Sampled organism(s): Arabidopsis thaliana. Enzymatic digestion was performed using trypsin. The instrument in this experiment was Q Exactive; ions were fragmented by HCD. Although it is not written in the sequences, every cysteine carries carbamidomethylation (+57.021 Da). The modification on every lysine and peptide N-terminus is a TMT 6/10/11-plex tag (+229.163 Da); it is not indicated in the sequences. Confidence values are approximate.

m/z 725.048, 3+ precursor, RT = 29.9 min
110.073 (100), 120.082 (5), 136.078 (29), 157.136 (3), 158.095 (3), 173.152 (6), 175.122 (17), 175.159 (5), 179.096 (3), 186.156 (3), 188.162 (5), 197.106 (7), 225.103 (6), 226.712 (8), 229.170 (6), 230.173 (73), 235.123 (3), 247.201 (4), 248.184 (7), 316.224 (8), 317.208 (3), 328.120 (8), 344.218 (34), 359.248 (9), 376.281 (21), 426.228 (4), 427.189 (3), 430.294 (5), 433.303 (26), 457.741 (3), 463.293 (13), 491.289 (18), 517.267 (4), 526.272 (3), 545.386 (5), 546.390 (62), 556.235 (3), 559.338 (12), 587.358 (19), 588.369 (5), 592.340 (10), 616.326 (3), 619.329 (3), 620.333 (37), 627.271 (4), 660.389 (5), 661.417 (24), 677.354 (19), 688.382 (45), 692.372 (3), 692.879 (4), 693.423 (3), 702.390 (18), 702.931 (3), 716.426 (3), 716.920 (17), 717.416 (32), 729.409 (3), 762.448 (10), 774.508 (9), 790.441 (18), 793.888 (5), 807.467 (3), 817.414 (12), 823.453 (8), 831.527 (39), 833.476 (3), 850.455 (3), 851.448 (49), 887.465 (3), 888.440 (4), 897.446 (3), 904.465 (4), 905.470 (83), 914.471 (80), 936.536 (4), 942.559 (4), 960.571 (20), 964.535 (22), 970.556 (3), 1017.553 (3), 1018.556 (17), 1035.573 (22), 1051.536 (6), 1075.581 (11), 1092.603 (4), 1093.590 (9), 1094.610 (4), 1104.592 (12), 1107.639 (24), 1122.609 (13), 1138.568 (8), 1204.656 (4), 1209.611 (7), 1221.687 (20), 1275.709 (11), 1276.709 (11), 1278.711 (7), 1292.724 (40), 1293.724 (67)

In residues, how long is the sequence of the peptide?
Its length is 17 residues.

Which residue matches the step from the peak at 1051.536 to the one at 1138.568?
Delta = 87.032; match: serine (S) (residue mass 87.032).

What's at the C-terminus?
That is arginine (R).

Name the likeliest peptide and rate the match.
- SLEEYLASHPDDVEALR, 0.99

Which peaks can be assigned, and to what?
imm(H)	110.07
imm(Y)	136.08
y1-17	158.10
y1	175.12
cleaved tag	230.17
b1	317.21
internal PDD	328.12
y3	359.25
internal PDDV	427.19
b2	430.29
y8(2+)	457.74
y9-18(2+)	517.27
y9(2+)	526.27
internal PDDVE	556.24
b3	559.34
y5	587.36
y5+i	588.37
internal PDDVEA	627.27
a4	660.39
b4	688.38
y6	702.39
b12(2+)	793.89
y7	817.41
a5	823.45
b5	851.45
y8-17	897.45
y8	914.47
a6	936.54
b6	964.54
b7	1035.57
y9	1051.54
a8	1094.61
b8-18	1104.59
b8	1122.61
y10	1138.57
y11	1209.61
Probably co-isolated: NFEGLDLGK/2 at m/z 725.93, with y1 376.28, y2 433.30, b2 491.29, y3 546.39, b3 620.33, y4 661.42, b4 677.35, y5 774.51, b5 790.44, y6 831.53, b6 905.47, y7 960.57, b7 1018.56, b8 1075.58, y8 1107.64